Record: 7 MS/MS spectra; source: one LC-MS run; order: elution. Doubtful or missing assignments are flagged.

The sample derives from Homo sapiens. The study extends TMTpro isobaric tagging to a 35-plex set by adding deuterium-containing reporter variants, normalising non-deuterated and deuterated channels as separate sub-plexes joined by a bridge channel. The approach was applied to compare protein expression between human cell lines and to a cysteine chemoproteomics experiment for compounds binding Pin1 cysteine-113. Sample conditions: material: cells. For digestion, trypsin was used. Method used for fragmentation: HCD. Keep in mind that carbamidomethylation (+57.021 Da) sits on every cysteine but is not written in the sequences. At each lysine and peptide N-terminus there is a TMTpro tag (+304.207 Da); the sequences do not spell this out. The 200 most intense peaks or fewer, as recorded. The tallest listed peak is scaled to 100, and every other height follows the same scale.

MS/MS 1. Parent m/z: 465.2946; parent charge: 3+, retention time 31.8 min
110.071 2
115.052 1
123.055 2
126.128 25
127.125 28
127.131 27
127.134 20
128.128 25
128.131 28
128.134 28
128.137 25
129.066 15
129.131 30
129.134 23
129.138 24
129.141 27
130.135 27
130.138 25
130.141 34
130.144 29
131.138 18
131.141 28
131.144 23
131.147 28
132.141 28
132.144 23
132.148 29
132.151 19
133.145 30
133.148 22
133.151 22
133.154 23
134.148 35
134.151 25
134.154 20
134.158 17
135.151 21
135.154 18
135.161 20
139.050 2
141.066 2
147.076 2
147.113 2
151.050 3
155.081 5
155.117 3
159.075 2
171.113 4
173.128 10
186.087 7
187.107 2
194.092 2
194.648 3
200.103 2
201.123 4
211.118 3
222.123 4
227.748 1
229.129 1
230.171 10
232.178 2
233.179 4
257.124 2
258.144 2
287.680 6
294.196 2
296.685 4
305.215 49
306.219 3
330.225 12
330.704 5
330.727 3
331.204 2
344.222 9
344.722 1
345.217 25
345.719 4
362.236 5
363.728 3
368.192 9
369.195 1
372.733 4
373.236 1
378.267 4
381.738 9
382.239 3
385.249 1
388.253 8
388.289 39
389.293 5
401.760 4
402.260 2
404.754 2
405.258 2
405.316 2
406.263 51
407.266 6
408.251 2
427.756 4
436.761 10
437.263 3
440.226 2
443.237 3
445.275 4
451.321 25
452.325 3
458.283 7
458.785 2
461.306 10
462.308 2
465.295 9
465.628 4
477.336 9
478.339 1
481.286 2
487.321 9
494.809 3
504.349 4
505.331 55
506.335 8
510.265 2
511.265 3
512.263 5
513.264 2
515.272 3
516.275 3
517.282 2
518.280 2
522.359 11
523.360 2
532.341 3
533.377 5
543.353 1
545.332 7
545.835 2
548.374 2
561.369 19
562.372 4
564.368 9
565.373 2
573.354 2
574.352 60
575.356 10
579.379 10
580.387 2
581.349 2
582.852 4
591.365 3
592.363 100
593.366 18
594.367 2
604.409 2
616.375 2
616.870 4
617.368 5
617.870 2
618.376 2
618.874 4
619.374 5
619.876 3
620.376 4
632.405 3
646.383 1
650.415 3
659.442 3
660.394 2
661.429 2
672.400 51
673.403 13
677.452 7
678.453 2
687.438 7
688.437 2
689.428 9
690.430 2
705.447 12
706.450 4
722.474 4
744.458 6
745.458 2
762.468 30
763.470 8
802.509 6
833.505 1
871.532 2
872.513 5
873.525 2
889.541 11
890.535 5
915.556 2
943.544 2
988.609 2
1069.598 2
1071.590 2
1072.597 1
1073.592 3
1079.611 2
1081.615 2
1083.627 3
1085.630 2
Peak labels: nothing assigned
Ranking: unknown

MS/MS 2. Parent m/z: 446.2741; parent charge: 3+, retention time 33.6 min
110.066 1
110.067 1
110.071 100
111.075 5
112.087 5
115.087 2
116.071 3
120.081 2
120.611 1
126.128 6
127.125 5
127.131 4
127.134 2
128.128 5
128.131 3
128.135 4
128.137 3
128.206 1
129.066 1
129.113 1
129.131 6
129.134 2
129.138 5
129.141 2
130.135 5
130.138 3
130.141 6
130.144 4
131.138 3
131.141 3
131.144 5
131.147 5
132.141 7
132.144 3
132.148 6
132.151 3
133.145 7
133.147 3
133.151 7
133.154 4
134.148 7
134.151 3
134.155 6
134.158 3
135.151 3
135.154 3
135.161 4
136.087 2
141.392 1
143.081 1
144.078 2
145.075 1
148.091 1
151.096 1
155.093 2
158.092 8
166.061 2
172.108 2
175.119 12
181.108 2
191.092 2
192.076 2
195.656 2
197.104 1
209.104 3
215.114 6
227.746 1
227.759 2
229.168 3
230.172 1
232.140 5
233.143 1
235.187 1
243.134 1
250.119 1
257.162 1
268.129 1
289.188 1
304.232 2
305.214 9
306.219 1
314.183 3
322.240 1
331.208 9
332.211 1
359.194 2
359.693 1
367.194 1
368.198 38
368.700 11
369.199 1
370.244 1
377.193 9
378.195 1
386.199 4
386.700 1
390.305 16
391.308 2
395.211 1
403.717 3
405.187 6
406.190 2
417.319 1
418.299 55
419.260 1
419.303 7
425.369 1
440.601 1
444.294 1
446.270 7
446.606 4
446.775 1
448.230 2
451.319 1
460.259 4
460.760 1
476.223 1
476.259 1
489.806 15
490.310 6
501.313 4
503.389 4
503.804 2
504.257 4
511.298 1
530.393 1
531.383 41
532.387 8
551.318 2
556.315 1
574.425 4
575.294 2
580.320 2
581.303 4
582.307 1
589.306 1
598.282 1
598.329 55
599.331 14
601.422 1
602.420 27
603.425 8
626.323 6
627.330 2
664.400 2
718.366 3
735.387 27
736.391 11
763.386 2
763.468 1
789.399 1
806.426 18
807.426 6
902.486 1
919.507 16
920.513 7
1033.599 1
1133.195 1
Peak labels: y1 = 175.119, y2 = 232.140, y3 = 331.208, y4 = 444.294, y5 = 501.313, y6 = 598.329, y7 = 735.387, y7++ = 368.198, y8 = 806.426, y8++ = 403.717, y9 = 919.507, y9++ = 460.259, b1 = 418.299, b2 = 531.383, b3 = 602.420, b4++ = 370.244, b7++ = 503.804, y1-NH3 = 158.092, y2-NH3 = 215.114, y3-NH3 = 314.183, y6-NH3 = 581.303, y7-NH3 = 718.366, y8-NH3 = 789.399, y9-NH3 = 902.486, a1 = 390.305, a2 = 503.389, a3 = 574.425, prec-NH3+++ = 440.601, prec+++ = 446.270, int. AH-CO = 181.108, int. AH = 209.104, int. N(-nh3)GL = 268.129, int. N(-nh3)GLV = 367.194, int. HN(-nh3)GL = 405.187, imm H = 110.071, imm R-NH3 = 112.087, imm R = 129.113, whole tag = 305.214, reporter ion = 126.128, reporter ion = 127.125, reporter ion = 127.131, reporter ion = 127.134, reporter ion = 128.128, reporter ion = 128.131, reporter ion = 128.135, reporter ion = 128.137, reporter ion = 129.131, reporter ion = 129.134, reporter ion = 129.138, reporter ion = 129.141, reporter ion = 130.135, reporter ion = 130.138, reporter ion = 130.141, reporter ion = 130.144, reporter ion = 131.138, reporter ion = 131.141, reporter ion = 131.144, reporter ion = 131.147, reporter ion = 132.141, reporter ion = 132.144, reporter ion = 132.148, reporter ion = 132.151, reporter ion = 133.145, reporter ion = 133.147, reporter ion = 133.151, reporter ion = 133.154, reporter ion = 134.148, reporter ion = 134.151, reporter ion = 134.155, reporter ion = 134.158, reporter ion = 135.151, reporter ion = 135.154, reporter ion = 135.161, imm H isotope = 111.075, y2 isotope = 233.143, whole tag isotope = 306.219, y3 isotope = 332.211, y7++ isotope = 368.700, y7++ 2nd isotope = 369.199, a1 isotope = 391.308, int. HN(-nh3)GL isotope = 406.190, b1 isotope = 419.303, prec+++ isotope = 446.606, y9++ isotope = 460.760, b2 isotope = 532.387, y6-NH3 isotope = 582.307, y6 isotope = 599.331, b3 isotope = 603.425, y7 isotope = 736.391, y8 isotope = 807.426, y9 isotope = 920.513
Ranking:
  ILAHN(-nh3)GLVGR: 90%

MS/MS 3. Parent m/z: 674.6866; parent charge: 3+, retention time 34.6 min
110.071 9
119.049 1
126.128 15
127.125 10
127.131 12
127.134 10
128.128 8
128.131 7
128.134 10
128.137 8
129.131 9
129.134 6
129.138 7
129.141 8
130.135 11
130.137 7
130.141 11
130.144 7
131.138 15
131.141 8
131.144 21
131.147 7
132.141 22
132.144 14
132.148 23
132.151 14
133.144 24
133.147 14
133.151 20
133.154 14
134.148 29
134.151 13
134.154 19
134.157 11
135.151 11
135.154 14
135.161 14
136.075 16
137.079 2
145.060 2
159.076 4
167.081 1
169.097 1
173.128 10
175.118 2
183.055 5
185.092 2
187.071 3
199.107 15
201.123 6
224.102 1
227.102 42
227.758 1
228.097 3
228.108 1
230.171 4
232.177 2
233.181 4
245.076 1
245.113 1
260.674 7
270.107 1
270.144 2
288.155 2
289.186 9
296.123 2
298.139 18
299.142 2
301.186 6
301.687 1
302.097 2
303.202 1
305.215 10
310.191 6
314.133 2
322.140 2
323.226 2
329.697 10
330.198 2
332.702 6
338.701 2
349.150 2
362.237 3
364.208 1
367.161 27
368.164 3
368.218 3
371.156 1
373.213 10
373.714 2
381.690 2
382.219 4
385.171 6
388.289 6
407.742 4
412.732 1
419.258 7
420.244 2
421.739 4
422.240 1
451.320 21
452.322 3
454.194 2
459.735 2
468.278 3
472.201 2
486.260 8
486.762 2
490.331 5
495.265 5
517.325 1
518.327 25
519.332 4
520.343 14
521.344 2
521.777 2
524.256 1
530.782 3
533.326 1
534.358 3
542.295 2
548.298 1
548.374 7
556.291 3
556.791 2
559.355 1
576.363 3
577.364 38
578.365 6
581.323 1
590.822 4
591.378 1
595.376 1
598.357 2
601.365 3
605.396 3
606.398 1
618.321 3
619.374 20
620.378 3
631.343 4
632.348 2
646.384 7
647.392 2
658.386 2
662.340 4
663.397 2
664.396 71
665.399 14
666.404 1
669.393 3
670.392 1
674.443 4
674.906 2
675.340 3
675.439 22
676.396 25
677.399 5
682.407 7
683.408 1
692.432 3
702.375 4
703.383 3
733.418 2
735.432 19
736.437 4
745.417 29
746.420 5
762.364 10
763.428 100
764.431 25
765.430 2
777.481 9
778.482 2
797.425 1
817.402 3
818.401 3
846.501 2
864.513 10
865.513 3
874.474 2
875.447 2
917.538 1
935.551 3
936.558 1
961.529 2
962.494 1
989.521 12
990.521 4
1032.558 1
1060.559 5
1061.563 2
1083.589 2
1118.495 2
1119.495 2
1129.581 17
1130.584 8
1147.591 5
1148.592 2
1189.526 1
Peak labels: y1 = 451.320, y2 = 618.321, y4++ = 381.690, y6 = 962.494, b1 = 362.237, b2 = 419.258, b3 = 518.327, b4 = 619.374, b5 = 676.396, b6 = 763.428, b8 = 989.521, b9 = 1060.559, b10 = 1147.591, y2-H3PO4 = 520.343, y2-H3PO4++ = 260.674, y3-H3PO4 = 577.364, y3-H3PO4++ = 289.186, y4-H3PO4 = 664.396, y4-H3PO4++ = 332.702, y5-H3PO4 = 777.481, y6-H3PO4 = 864.513, y7-H3PO4 = 935.551, y7-H3PO4++ = 468.278, y9-H3PO4++ = 581.323, b4-H2O = 601.365, b5-H2O = 658.386, b6-H2O = 745.417, b10-H2O = 1129.581, a3 = 490.331, a4 = 591.378, a6 = 735.432, a8 = 961.529, int. GS = 145.060, int. TG = 159.076, int. SP-H2O = 167.081, int. VT-CO = 173.128, int. SP = 185.092, int. PE-CO = 199.107, int. VT = 201.123, int. PE = 227.102, int. SIS-H2O = 270.144, int. SIS = 288.155, int. SPE-H2O = 296.123, int. PEA = 298.139, int. SPE = 314.133, int. GSPE = 371.156, int. SPEA = 385.171, whole tag = 305.215, reporter ion = 126.128, reporter ion = 127.125, reporter ion = 127.131, reporter ion = 127.134, reporter ion = 128.128, reporter ion = 128.131, reporter ion = 128.134, reporter ion = 128.137, reporter ion = 129.131, reporter ion = 129.134, reporter ion = 129.138, reporter ion = 129.141, reporter ion = 130.135, reporter ion = 130.137, reporter ion = 130.141, reporter ion = 130.144, reporter ion = 131.138, reporter ion = 131.141, reporter ion = 131.144, reporter ion = 131.147, reporter ion = 132.141, reporter ion = 132.144, reporter ion = 132.148, reporter ion = 132.151, reporter ion = 133.144, reporter ion = 133.147, reporter ion = 133.151, reporter ion = 133.154, reporter ion = 134.148, reporter ion = 134.151, reporter ion = 134.154, reporter ion = 134.157, reporter ion = 135.151, reporter ion = 135.154, reporter ion = 135.161, int. PE isotope = 228.108, int. PEA isotope = 299.142, y1 isotope = 452.322, b3 isotope = 519.332, y2-H3PO4 isotope = 521.344, y3-H3PO4 isotope = 578.365, b4 isotope = 620.378, y4-H3PO4 isotope = 665.399, y4-H3PO4 2nd isotope = 666.404, b5 isotope = 677.399, a6 isotope = 736.437, b6-H2O isotope = 746.420, b6 isotope = 764.431, b6 2nd isotope = 765.430, y5-H3PO4 isotope = 778.482, y6-H3PO4 isotope = 865.513, y7-H3PO4 isotope = 936.558, b8 isotope = 990.521, b9 isotope = 1061.563, b10-H2O isotope = 1130.584, b10 isotope = 1148.592
Ranking:
  GGVTGSPEASISGS(ph)K: 99%

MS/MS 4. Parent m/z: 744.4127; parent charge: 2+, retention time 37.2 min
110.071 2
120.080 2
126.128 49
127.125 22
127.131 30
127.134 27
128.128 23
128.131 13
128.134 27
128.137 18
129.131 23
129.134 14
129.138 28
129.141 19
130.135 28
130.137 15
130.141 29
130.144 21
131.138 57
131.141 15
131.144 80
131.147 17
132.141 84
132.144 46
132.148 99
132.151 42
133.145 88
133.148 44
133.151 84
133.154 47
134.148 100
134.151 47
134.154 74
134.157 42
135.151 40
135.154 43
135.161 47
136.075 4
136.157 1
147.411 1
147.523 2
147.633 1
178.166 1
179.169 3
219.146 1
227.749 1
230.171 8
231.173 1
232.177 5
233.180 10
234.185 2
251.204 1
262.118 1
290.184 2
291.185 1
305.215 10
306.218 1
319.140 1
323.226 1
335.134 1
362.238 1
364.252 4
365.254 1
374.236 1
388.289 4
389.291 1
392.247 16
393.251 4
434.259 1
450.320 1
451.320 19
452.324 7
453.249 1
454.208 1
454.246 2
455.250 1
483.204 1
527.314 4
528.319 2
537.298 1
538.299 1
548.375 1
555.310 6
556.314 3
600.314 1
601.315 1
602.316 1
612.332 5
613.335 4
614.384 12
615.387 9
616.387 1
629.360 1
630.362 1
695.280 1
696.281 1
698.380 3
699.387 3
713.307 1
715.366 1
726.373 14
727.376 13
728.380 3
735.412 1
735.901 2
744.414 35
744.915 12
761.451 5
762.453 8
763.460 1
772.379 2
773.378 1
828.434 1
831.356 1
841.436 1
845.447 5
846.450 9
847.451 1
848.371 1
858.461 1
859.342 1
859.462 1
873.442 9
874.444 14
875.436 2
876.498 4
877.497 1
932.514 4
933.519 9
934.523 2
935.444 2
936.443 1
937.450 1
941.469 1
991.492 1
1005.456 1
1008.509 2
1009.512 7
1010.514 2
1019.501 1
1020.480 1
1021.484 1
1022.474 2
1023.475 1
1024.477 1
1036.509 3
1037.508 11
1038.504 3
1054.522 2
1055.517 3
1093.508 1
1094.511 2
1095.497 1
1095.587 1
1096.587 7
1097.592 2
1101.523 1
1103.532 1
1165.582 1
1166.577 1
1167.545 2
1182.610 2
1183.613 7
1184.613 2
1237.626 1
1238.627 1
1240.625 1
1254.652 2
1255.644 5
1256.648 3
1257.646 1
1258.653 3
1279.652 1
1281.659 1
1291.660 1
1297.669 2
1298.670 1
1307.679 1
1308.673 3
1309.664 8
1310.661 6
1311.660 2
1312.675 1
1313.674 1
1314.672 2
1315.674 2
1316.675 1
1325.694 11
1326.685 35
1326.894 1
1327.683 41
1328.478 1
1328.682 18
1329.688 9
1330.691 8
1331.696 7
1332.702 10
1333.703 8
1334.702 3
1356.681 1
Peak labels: y1 = 451.320, y2 = 614.384, y3 = 761.451, y5 = 932.514, y6 = 1095.587, b1 = 392.247, b2 = 555.310, b3 = 612.332, b4 = 726.373, b5 = 873.442, b6 = 1036.509, y4-NH3 = 858.461, b2-H2O = 537.298, a1 = 364.252, a2 = 527.314, a4 = 698.380, a5 = 845.447, a6 = 1008.509, int. GNF = 319.140, int. YGN = 335.134, imm F = 120.080, imm Y = 136.075, whole tag = 305.215, reporter ion = 126.128, reporter ion = 127.125, reporter ion = 127.131, reporter ion = 127.134, reporter ion = 128.128, reporter ion = 128.131, reporter ion = 128.134, reporter ion = 128.137, reporter ion = 129.131, reporter ion = 129.134, reporter ion = 129.138, reporter ion = 129.141, reporter ion = 130.135, reporter ion = 130.137, reporter ion = 130.141, reporter ion = 130.144, reporter ion = 131.138, reporter ion = 131.141, reporter ion = 131.144, reporter ion = 131.147, reporter ion = 132.141, reporter ion = 132.144, reporter ion = 132.148, reporter ion = 132.151, reporter ion = 133.145, reporter ion = 133.148, reporter ion = 133.151, reporter ion = 133.154, reporter ion = 134.148, reporter ion = 134.151, reporter ion = 134.154, reporter ion = 134.157, reporter ion = 135.151, reporter ion = 135.154, reporter ion = 135.161, reporter ion isotope = 136.157, whole tag isotope = 306.218, a1 isotope = 365.254, b1 isotope = 393.251, y1 isotope = 452.324, a2 isotope = 528.319, b2-H2O isotope = 538.299, b2 isotope = 556.314, b3 isotope = 613.335, y2 isotope = 615.387, y2 2nd isotope = 616.387, a4 isotope = 699.387, b4 isotope = 727.376, b4 2nd isotope = 728.380, y3 isotope = 762.453, y3 2nd isotope = 763.460, a5 isotope = 846.450, a5 2nd isotope = 847.451, y4-NH3 isotope = 859.462, b5 isotope = 874.444, y5 isotope = 933.519, y5 2nd isotope = 934.523, a6 isotope = 1009.512, a6 2nd isotope = 1010.514, b6 isotope = 1037.508, b6 2nd isotope = 1038.504, y6 isotope = 1096.587, y6 2nd isotope = 1097.592
Ranking:
  SYGNFYK isolated at M+1: 99%

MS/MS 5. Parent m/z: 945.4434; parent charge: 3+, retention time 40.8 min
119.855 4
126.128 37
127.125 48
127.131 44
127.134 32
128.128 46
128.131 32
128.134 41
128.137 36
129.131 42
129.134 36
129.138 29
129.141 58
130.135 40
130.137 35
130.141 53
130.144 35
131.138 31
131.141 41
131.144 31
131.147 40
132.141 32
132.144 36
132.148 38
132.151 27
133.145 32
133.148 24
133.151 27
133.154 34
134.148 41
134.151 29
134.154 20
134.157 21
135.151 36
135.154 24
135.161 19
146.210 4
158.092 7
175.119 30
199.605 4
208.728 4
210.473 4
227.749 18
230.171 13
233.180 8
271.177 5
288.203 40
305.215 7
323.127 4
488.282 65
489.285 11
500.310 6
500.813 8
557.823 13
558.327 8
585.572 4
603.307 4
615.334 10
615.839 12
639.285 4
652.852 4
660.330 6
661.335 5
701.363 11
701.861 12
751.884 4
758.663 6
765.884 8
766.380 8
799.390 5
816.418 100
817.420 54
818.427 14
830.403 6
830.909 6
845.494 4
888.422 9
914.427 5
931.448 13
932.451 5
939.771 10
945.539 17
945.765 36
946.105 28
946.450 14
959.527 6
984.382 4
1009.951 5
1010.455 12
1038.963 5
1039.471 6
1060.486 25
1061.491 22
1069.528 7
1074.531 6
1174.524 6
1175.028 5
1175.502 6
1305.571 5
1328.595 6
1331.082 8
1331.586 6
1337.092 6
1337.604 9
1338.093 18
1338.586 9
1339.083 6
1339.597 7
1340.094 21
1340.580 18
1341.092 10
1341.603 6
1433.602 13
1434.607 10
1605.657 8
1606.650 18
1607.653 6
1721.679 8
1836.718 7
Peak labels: y1 = 175.119, y2 = 288.203, y4 = 488.282, y5 = 603.307, y6 = 660.330, y8 = 816.418, y9 = 931.448, y10 = 1060.486, y13 = 1433.602, y15 = 1605.657, b3++ = 500.310, b4++ = 557.823, b5++ = 615.334, b7++ = 701.363, b8++ = 765.884, b9++ = 830.403, b12++ = 1009.951, y1-NH3 = 158.092, y2-NH3 = 271.177, y8-NH3 = 799.390, y9-NH3 = 914.427, prec-NH3+++ = 939.771, whole tag = 305.215, reporter ion = 126.128, reporter ion = 127.125, reporter ion = 127.131, reporter ion = 127.134, reporter ion = 128.128, reporter ion = 128.131, reporter ion = 128.134, reporter ion = 128.137, reporter ion = 129.131, reporter ion = 129.134, reporter ion = 129.138, reporter ion = 129.141, reporter ion = 130.135, reporter ion = 130.137, reporter ion = 130.141, reporter ion = 130.144, reporter ion = 131.138, reporter ion = 131.141, reporter ion = 131.144, reporter ion = 131.147, reporter ion = 132.141, reporter ion = 132.144, reporter ion = 132.148, reporter ion = 132.151, reporter ion = 133.145, reporter ion = 133.148, reporter ion = 133.151, reporter ion = 133.154, reporter ion = 134.148, reporter ion = 134.151, reporter ion = 134.154, reporter ion = 134.157, reporter ion = 135.151, reporter ion = 135.154, reporter ion = 135.161, y4 isotope = 489.285, b4++ isotope = 558.327, b5++ isotope = 615.839, y6 isotope = 661.335, b7++ isotope = 701.861, b8++ isotope = 766.380, y8 isotope = 817.420, y8 2nd isotope = 818.427, b9++ isotope = 830.909, y9 isotope = 932.451, b12++ isotope = 1010.455, y10 isotope = 1061.491, y13 isotope = 1434.607
Ranking:
  FKDDDGDEEDEN(deam)GVGDAELR: 99%

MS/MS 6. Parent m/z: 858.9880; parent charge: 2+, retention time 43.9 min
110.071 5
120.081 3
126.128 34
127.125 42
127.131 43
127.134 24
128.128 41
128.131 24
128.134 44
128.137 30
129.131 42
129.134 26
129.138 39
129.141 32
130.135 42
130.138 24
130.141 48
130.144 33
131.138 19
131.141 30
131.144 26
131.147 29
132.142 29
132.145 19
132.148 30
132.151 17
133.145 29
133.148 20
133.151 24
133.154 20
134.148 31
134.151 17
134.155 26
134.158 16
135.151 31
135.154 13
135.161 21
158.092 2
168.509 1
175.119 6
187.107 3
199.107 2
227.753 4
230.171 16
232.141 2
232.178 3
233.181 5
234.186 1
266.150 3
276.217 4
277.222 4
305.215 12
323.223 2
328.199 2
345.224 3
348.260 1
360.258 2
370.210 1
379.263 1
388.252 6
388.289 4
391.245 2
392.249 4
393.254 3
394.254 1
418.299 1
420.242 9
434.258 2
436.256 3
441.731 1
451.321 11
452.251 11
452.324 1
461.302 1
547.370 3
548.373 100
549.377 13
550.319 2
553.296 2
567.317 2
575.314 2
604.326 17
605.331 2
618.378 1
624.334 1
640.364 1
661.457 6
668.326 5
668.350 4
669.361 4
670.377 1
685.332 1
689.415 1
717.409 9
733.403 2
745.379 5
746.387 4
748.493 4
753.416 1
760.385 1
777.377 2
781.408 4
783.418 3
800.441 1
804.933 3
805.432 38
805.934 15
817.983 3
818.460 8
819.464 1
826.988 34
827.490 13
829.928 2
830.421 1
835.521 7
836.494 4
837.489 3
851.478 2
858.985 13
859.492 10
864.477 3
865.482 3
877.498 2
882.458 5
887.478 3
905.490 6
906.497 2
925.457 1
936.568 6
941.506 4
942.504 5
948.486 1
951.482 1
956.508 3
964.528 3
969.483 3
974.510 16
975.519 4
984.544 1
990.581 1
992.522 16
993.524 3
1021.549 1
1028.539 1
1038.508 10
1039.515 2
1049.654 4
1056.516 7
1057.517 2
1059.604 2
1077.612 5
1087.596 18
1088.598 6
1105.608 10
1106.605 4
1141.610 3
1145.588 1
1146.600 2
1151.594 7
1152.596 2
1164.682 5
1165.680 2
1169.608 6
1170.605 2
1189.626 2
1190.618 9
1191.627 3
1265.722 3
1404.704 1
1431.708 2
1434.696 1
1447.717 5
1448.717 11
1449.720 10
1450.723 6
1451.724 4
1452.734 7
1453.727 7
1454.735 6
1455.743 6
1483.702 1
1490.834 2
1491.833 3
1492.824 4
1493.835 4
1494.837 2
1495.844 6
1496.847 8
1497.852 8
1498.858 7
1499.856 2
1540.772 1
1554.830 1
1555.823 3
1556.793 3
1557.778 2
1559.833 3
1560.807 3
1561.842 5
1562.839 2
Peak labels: y1 = 451.321, y2 = 548.373, y3 = 661.457, y4 = 748.493, y5 = 835.521, y6 = 936.568, y7 = 1049.654, y8 = 1164.682, y9 = 1265.722, b1 = 452.251, b2 = 553.296, b3 = 668.326, b4 = 781.408, b5 = 882.458, b6 = 969.483, b7 = 1056.516, b8 = 1169.608, b3-CH4SO = 604.326, b4-CH4SO = 717.409, b5-CH4SO = 818.460, b6-CH4SO = 905.490, b6-H2O = 951.482, b7-CH4SO = 992.522, b7-H2O = 1038.508, b8-CH4SO = 1105.608, b8-H2O = 1151.594, a4 = 753.416, a8 = 1141.610, prec-CH4SO++ = 826.988, prec++ = 858.985, whole tag = 305.215, reporter ion = 126.128, reporter ion = 127.125, reporter ion = 127.131, reporter ion = 127.134, reporter ion = 128.128, reporter ion = 128.131, reporter ion = 128.134, reporter ion = 128.137, reporter ion = 129.131, reporter ion = 129.134, reporter ion = 129.138, reporter ion = 129.141, reporter ion = 130.135, reporter ion = 130.138, reporter ion = 130.141, reporter ion = 130.144, reporter ion = 131.138, reporter ion = 131.141, reporter ion = 131.144, reporter ion = 131.147, reporter ion = 132.142, reporter ion = 132.145, reporter ion = 132.148, reporter ion = 132.151, reporter ion = 133.145, reporter ion = 133.148, reporter ion = 133.151, reporter ion = 133.154, reporter ion = 134.148, reporter ion = 134.151, reporter ion = 134.155, reporter ion = 134.158, reporter ion = 135.151, reporter ion = 135.154, reporter ion = 135.161, y1 isotope = 452.324, y2 isotope = 549.377, b3-CH4SO isotope = 605.331, b5-CH4SO isotope = 819.464, prec-CH4SO++ isotope = 827.490, prec++ isotope = 859.492, b6-CH4SO isotope = 906.497, b7-CH4SO isotope = 993.524, b7-H2O isotope = 1039.515, b7 isotope = 1057.517, b8-CH4SO isotope = 1106.605, b8-H2O isotope = 1152.596, y8 isotope = 1165.680, b8 isotope = 1170.605
Ranking:
  M(ox)TDLTSSIPK: 99%

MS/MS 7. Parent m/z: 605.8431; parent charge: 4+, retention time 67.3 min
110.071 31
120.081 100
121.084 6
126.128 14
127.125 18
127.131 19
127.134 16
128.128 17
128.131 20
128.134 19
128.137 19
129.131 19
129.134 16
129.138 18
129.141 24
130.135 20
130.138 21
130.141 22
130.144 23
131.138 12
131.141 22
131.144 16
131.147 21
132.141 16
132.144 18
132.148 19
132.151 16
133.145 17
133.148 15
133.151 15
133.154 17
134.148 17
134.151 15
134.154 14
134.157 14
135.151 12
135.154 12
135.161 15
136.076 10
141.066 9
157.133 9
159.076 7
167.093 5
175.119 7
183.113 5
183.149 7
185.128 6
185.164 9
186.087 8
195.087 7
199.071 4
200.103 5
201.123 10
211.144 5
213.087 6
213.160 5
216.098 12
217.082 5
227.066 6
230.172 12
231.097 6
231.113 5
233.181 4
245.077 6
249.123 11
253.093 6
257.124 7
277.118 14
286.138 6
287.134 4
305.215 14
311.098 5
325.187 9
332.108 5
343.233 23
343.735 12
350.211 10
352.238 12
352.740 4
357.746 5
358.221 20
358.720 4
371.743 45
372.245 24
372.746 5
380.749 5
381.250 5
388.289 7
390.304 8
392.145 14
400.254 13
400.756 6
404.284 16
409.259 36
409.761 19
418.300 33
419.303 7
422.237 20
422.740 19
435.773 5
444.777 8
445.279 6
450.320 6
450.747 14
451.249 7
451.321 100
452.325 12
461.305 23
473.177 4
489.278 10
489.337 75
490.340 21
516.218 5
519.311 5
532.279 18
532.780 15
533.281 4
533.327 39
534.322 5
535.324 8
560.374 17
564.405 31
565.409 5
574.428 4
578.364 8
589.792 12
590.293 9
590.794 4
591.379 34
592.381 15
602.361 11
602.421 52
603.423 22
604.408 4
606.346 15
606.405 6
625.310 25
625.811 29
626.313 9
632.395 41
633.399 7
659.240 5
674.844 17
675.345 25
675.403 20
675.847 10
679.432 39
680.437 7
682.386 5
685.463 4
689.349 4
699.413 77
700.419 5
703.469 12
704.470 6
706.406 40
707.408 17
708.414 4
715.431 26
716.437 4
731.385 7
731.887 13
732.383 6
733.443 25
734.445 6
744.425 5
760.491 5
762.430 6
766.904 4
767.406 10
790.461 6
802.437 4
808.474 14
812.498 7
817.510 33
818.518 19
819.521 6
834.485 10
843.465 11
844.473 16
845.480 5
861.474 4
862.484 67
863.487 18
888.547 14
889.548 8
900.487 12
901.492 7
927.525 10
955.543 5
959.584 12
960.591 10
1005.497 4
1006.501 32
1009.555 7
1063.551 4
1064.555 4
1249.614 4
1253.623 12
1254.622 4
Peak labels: y1 = 451.321, y3 = 591.379, y4 = 706.406, y5 = 843.465, y5++ = 422.237, y6 = 900.487, y6++ = 450.747, y7 = 1063.551, y7++ = 532.279, y8++ = 589.792, y9 = 1249.614, y9++ = 625.310, y10++ = 674.844, y11++ = 731.385, y12++ = 766.904, b1 = 418.300, b2 = 489.337, b3 = 602.421, b4 = 703.469, b5 = 760.491, b6 = 817.510, b7 = 888.547, b8 = 959.584, b4-H2O = 685.463, a1 = 390.304, a3 = 574.428, int. GGA = 186.087, int. GAA = 200.103, int. TGG = 216.098, int. GGAA = 257.124, int. VAD = 286.138, int. TGGA = 287.134, int. DYGH = 473.177, imm H = 110.071, imm Y = 136.076, whole tag = 305.215, reporter ion = 126.128, reporter ion = 127.125, reporter ion = 127.131, reporter ion = 127.134, reporter ion = 128.128, reporter ion = 128.131, reporter ion = 128.134, reporter ion = 128.137, reporter ion = 129.131, reporter ion = 129.134, reporter ion = 129.138, reporter ion = 129.141, reporter ion = 130.135, reporter ion = 130.138, reporter ion = 130.141, reporter ion = 130.144, reporter ion = 131.138, reporter ion = 131.141, reporter ion = 131.144, reporter ion = 131.147, reporter ion = 132.141, reporter ion = 132.144, reporter ion = 132.148, reporter ion = 132.151, reporter ion = 133.145, reporter ion = 133.148, reporter ion = 133.151, reporter ion = 133.154, reporter ion = 134.148, reporter ion = 134.151, reporter ion = 134.154, reporter ion = 134.157, reporter ion = 135.151, reporter ion = 135.154, reporter ion = 135.161, b1 isotope = 419.303, y5++ isotope = 422.740, y6++ isotope = 451.249, y1 isotope = 452.325, b2 isotope = 490.340, y7++ isotope = 532.780, y7++ 2nd isotope = 533.281, y8++ isotope = 590.293, y8++ 2nd isotope = 590.794, y3 isotope = 592.381, b3 isotope = 603.423, y9++ isotope = 625.811, y9++ 2nd isotope = 626.313, y10++ isotope = 675.345, y10++ 2nd isotope = 675.847, b4 isotope = 704.470, y4 isotope = 707.408, y4 2nd isotope = 708.414, b6 isotope = 818.518, b6 2nd isotope = 819.521, b7 isotope = 889.548, y6 isotope = 901.492, b8 isotope = 960.591, y7 isotope = 1064.555
Ranking:
  IALTGGAALVADYGHDGT(-h2o)K: 85%